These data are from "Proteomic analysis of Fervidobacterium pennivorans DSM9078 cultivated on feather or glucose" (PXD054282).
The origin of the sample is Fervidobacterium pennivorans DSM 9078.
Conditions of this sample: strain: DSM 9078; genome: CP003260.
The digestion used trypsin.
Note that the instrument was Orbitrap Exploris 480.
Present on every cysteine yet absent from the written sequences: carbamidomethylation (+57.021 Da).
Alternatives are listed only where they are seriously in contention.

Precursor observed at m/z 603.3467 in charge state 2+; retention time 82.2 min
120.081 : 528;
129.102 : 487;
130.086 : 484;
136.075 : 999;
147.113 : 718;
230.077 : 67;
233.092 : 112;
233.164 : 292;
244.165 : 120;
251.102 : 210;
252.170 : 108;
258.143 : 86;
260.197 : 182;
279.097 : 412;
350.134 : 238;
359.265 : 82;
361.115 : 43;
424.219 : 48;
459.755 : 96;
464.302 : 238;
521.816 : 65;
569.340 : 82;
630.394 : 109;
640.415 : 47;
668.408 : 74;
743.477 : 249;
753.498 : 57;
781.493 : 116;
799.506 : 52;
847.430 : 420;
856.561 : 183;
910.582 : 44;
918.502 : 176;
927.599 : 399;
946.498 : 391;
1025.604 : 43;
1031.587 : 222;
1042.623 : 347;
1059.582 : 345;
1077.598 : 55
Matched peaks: 129.102 y1-18, 130.086 y1-17, 136.075 immonium Y, 147.113 y1, 251.102 a2, 260.197 y2, 279.097 b2, 350.134 b3, 359.265 y3, 424.219 b7^2, 464.302 y8^2, 521.816 y9^2, 630.394 y5, 743.477 y6, 847.430 b7, 856.561 y7, 918.502 a8, 927.599 y8, 946.498 b8, 1025.604 y9-17, 1031.587 a9, 1042.623 y9, 1059.582 b9
Top hit: YDALIRDVLK - 99%
Error: -2.3 ppm
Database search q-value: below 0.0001
Protein match: ABC-type dipeptide transport system, periplasmic component (Ferpe_0761, H9UBI5)
Residues: 383-392
Protein's organism: Fervidobacterium pennivorans
Termini: one end was not made by the enzyme
Order not shown by the fragments: R6-D7